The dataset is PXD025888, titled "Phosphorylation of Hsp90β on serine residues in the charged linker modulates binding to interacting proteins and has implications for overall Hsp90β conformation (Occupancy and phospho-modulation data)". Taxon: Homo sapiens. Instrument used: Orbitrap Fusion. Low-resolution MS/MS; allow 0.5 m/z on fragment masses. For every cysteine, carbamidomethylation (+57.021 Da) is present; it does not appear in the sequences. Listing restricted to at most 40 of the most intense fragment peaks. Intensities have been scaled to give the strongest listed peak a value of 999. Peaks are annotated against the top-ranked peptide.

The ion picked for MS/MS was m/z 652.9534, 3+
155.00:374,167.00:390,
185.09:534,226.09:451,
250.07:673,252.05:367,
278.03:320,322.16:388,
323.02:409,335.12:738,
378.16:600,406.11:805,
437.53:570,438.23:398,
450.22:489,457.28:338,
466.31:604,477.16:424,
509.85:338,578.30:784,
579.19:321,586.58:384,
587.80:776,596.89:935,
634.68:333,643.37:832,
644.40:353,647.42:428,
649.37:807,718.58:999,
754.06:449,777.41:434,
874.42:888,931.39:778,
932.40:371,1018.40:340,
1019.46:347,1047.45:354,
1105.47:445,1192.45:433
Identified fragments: 185.09 -> y1 +R(+10), 322.16 -> y2 +H, 450.22 -> y3 +Q, 578.30 -> y4 +Q, 649.37 -> y5 +A, 777.41 -> y6 +Q, 874.42 -> y7 +P, 931.39 -> y8 +G, 466.31 -> y8(2+), 1018.40 -> y9 +S, 509.85 -> y9(2+), 1105.47 -> y10 +S, 1192.45 -> y11 +S, 596.89 -> y11(2+), 647.42 -> y12(2+) +T, 718.58 -> y14(2+) +AA, 754.06 -> y15(2+) +A, 579.19 -> y4 isotope, 932.40 -> y8 isotope
Rank 1: ES(ph)PGAAATSSSGPQAQQHR(+10)
Estimated probability: 99%
PTMs: phosphorylation on S2 and a heavy SILAC label on R19; Bond coverage: 14 of 18; Protein: 7SK snRNA methylphosphate capping enzyme (MEPCE, Q7L2J0); Species: Homo sapiens; Precursor neutral mass: 1955.838 Da